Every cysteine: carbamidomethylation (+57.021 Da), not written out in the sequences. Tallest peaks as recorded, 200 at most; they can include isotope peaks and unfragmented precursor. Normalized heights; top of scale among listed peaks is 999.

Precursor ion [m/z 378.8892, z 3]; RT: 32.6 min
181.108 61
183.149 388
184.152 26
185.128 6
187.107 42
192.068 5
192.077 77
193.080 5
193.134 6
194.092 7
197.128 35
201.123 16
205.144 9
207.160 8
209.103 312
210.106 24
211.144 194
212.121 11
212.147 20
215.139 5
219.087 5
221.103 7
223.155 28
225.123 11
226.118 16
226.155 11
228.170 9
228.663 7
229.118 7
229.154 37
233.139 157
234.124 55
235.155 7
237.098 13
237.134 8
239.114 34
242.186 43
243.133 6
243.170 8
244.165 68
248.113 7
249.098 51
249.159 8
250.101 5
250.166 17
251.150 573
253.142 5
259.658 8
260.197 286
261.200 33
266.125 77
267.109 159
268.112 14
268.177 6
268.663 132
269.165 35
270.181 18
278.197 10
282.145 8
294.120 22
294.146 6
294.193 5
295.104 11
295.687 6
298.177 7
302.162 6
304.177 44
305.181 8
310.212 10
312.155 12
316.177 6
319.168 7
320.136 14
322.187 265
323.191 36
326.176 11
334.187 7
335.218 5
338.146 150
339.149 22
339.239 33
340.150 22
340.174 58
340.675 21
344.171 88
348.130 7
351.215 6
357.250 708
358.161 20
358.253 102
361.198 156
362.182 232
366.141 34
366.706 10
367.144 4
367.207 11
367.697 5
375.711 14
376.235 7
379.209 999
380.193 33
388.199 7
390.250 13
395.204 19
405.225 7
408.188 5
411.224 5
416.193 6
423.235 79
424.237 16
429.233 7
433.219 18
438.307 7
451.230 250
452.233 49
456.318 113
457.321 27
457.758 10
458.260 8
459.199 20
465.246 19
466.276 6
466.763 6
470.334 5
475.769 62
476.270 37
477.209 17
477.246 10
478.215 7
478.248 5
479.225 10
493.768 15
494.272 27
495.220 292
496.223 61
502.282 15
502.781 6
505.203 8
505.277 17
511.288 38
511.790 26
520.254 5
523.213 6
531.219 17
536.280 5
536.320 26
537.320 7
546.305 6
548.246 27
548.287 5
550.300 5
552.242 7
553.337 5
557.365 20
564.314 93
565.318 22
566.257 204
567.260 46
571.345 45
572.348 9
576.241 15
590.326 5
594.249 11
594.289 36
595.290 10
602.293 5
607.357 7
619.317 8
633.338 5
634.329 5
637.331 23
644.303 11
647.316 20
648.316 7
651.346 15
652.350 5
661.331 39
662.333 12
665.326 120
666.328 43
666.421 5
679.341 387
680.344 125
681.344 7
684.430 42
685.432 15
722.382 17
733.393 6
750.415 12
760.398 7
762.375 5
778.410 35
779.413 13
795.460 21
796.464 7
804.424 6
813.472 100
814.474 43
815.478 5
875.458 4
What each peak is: [(260.197, "y2 +LK"), (357.250, "y3 +P"), (456.318, "y4 +V"), (228.663, "y4++"), (571.345, "y5 +D"), (684.430, "y6 +L"), (813.472, "y7 +E"), (475.769, "y8++ +H"), (511.288, "y9++ +A"), (185.128, "b2 +LA"), (322.187, "b3 +H"), (451.230, "b4 +E"), (226.118, "b4++"), (564.314, "b5 +L"), (679.341, "b6 +D"), (340.174, "b6++"), (778.410, "b7 +V"), (875.458, "b8 +P"), (242.186, "y2-H2O"), (243.170, "y2-NH3"), (339.239, "y3-H2O"), (438.307, "y4-H2O"), (553.337, "y5-H2O"), (666.421, "y6-H2O"), (795.460, "y7-H2O"), (466.763, "y8-H2O++"), (502.282, "y9-H2O++"), (304.177, "b3-H2O"), (433.219, "b4-H2O"), (546.305, "b5-H2O"), (661.331, "b6-H2O"), (760.398, "b7-H2O"), (429.233, "b8-H2O++"), (294.193, "a3"), (423.235, "a4"), (536.320, "a5"), (651.346, "a6"), (750.415, "a7"), (310.212, "int. VPL"), (312.155, "int. DVP"), (320.136, "int. AHE-H2O"), (338.146, "int. AHE"), (340.150, "int. ELD-H2O"), (358.161, "int. ELD"), (362.182, "int. HEL-H2O"), (380.193, "int. HEL"), (495.220, "int. HELD"), (261.200, "y2 13C"), (305.181, "b3-H2O 13C"), (323.191, "b3 13C"), (339.149, "int. AHE 13C"), (340.675, "b6++ 13C"), (358.253, "y3 13C"), (424.237, "a4 13C"), (452.233, "b4 13C"), (457.321, "y4 13C"), (476.270, "y8++ 13C"), (496.223, "int. HELD 13C"), (502.781, "y9-H2O++ 13C"), (511.790, "y9++ 13C"), (537.320, "a5 13C"), (565.318, "b5 13C"), (572.348, "y5 13C"), (652.350, "a6 13C"), (662.333, "b6-H2O 13C"), (680.344, "b6 13C"), (681.344, "b6 13C2"), (685.432, "y6 13C"), (779.413, "b7 13C"), (796.464, "y7-H2O 13C"), (814.474, "y7 13C"), (815.478, "y7 13C2")]
Plausible peptides: {"LAHELDVPLK": "almost certain"}
PTMs: none
Molecular formula: C52H87N13O15
Calculated mass: 1133.6445 Da
Share of listed intensity explained: 46%
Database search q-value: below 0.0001
From protein: Dihydrolipoyllysine-residue acetyltransferase component of pyruvate dehydrogenase complex, mitochondrial (CTHT_0032020, G0S4X6)
Position in protein: 185-194
Species: Chaetomium thermophilum
Order taken from the database: L9-K10

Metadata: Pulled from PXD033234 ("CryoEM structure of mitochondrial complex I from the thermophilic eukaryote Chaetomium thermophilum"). Origin (species): Thermochaetoides thermophila. Proteolytic enzyme: trypsin. Which instrument and fragmentation? Orbitrap Fusion Lumos and HCD.